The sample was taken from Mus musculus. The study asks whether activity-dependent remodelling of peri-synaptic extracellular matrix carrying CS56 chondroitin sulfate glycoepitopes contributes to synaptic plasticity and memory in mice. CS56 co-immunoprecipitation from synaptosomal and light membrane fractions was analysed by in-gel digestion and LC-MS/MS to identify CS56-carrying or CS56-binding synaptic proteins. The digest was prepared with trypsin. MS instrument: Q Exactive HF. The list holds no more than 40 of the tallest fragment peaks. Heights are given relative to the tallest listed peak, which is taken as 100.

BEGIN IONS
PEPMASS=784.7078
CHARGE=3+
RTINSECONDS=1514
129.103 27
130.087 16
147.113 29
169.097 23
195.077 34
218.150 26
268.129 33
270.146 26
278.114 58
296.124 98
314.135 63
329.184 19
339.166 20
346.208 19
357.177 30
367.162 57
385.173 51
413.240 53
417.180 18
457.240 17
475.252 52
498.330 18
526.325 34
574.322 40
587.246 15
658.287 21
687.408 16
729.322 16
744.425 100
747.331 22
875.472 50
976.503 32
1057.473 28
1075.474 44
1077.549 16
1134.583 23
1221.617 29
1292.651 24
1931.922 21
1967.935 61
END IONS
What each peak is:
147.11 y_1 +K
218.15 y_2 +A
346.21 y_3 +Q
475.25 y_4 +E
574.32 y_5 +V
687.41 y_6 +L
744.43 y_7 +G
875.47 y_8 +M
976.50 y_9 +T
1077.55 y_10 +T
1134.58 y_11 +G
1221.62 y_12 +S
1292.65 y_13 +A
1967.94 y_20
314.14 b_3 +(-17.03)-QTT
385.17 b_4 +A
129.10 y_1-H2O
130.09 y_1-NH3
329.18 y_3-NH3
457.24 y_4-H2O
195.08 b_2-H2O
296.12 b_3-H2O
367.16 b_4-H2O
357.18 a_4
169.10 int(AP)
270.15 int(TAP)
417.18 int(PATM(+15.99))
Candidate: (-17.03)-QTTAPATM(+15.99)STAASGTTMGLVEQAK (confidence 0.99)
Molecular formula: C96H162N26O38S2; Intensity explained: 72%; Bond coverage: 15 of 23; From protein: Calcium/calmodulin-dependent protein kinase type II subunit beta (Camk2b, P28652); Organism: Mus musculus; Neutral mass: 2351.102 Da; Order taken from the database: Q1-T3, P5-A11